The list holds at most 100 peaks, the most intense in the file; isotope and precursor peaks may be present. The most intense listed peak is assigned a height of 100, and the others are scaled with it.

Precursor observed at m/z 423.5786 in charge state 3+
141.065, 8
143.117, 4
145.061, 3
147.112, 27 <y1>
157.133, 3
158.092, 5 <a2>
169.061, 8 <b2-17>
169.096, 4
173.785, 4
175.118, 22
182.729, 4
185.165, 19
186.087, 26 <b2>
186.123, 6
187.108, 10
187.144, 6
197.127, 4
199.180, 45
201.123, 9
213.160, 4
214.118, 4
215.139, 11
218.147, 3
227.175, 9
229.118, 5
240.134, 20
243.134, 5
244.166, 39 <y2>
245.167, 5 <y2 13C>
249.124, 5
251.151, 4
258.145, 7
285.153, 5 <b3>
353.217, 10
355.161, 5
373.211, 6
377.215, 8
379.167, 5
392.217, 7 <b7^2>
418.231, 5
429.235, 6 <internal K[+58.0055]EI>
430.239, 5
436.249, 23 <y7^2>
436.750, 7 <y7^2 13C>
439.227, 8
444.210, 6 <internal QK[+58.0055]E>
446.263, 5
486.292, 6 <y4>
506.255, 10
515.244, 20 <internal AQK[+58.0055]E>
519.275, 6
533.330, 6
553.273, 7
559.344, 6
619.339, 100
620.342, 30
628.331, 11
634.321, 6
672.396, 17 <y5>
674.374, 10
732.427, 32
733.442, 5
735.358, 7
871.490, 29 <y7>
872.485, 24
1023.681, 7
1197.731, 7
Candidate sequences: {"ANVIAQK[+58.0055]EIPK": "75%"}

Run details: Sample conditions: organism: Bdellovibrio bacteriovorus; material: cells; extract: whole cell extract; method: Q Exactive, HCD, 120 min gradient. The protease here was trypsin. Fragmentation method: HCD.